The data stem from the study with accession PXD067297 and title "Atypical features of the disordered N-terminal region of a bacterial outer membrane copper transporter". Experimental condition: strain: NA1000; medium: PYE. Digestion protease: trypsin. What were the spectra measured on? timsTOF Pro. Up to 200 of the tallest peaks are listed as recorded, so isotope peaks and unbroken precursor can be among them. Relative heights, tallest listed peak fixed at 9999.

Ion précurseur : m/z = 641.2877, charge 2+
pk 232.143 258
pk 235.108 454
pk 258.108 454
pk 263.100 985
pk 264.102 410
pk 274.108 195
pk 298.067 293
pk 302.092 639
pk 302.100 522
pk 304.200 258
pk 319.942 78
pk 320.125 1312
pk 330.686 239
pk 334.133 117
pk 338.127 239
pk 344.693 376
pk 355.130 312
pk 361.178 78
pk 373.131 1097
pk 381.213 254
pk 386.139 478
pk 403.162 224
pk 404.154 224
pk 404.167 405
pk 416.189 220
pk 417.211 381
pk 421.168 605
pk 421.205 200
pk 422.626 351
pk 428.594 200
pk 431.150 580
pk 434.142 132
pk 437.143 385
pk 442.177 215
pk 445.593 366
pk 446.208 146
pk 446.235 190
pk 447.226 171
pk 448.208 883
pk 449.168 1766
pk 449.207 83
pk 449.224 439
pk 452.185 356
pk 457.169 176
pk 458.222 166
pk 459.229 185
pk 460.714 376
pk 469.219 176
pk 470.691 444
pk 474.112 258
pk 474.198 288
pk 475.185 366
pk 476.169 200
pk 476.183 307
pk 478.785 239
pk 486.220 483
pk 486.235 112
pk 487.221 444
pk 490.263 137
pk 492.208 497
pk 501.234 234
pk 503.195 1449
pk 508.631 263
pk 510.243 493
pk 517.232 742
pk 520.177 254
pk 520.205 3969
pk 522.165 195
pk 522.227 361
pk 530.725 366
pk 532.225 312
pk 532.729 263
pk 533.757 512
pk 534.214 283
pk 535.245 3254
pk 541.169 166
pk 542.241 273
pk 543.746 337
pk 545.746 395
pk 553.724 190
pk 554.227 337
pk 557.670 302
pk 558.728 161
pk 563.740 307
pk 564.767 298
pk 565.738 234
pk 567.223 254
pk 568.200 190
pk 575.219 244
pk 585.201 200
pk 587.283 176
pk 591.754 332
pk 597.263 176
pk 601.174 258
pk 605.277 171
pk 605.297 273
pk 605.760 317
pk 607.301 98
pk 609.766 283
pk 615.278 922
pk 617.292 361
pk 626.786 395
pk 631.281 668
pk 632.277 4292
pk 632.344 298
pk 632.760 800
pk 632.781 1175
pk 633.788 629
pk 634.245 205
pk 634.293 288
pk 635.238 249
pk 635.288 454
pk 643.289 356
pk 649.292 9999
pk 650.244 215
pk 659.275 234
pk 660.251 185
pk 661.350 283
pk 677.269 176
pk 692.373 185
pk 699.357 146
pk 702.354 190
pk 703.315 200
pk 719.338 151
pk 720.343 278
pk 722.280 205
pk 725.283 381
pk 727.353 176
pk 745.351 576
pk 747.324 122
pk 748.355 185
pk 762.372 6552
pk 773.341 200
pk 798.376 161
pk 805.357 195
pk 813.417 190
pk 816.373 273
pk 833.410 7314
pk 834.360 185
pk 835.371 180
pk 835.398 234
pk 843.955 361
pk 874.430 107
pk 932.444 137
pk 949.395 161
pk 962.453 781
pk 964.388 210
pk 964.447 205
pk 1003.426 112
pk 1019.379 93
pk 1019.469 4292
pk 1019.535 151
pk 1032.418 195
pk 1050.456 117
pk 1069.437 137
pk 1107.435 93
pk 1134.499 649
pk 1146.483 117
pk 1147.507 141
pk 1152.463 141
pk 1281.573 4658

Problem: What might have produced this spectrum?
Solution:
1) FDGEAINSSEGR [99%]

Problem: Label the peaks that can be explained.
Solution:
* 232.143 = y2
* 235.108 = a2
* 258.108 = int. GEA
* 263.100 = b2
* 264.102 = b2 M+1
* 302.100 = int. DGE
* 320.125 = b3
* 361.178 = y3
* 417.211 = y8++
* 421.168 = a4
* 431.150 = b4-H2O
* 448.208 = y4
* 449.168 = b4
* 492.208 = a5
* 501.234 = y10-H2O++
* 510.243 = y10++
* 517.232 = y5-H2O
* 520.205 = b5
* 535.245 = y5
* 615.278 = b6-H2O
* 631.281 = y6-H2O
* 632.277 = p-H2O++
* 632.781 = p-H2O++ M+1
* 649.292 = y6
* 719.338 = a7
* 745.351 = y7-NH3
* 747.324 = b7
* 762.372 = y7
* 816.373 = y8-NH3
* 833.410 = y8
* 834.360 = b8
* 962.453 = y9
* 1019.469 = y10
* 1032.418 = b10-H2O
* 1050.456 = b10
* 1134.499 = y11
* 1281.573 = p

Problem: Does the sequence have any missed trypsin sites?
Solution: Zero missed sites.

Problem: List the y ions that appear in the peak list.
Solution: y2, y3, y4, y5, y6, y7, y8, y9, y10 and y11.